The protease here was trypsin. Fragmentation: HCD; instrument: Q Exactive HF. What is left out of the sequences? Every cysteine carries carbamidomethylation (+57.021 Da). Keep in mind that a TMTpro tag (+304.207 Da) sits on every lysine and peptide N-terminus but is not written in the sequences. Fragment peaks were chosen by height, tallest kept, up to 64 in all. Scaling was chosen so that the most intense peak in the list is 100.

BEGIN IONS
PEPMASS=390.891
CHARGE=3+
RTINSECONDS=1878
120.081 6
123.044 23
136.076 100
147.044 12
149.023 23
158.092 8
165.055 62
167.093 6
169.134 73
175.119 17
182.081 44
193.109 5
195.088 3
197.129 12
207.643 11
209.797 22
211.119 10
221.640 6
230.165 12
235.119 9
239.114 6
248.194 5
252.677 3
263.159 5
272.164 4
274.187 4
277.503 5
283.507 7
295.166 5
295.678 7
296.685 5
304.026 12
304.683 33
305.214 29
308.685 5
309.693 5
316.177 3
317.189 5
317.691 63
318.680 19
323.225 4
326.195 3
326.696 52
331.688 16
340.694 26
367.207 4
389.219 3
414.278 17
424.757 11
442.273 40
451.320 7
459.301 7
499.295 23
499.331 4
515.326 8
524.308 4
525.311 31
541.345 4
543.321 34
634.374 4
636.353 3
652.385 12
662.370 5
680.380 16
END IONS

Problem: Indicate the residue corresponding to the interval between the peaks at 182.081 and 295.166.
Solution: Gap of 113.085 observed, consistent with residue mass 113.084 for leucine or isoleucine (L/I).

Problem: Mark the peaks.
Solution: imm Y (136.08); y1 (182.08); b1^2 (221.64); b2-18^2 (263.16); b2^2 (272.16); y2 (295.17); tag ion (305.21); b3-18^2 (331.69); b3^2 (340.69); b4^2 (389.22); a1 (414.28); b1 (442.27); a2 (515.33); b2-18 (525.31); b2 (543.32); a3 (652.39); b3-18 (662.37); b3 (680.38)

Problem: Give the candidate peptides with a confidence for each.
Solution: HTHPVLY
P(correct): 0.95

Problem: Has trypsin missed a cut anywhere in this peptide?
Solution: None present.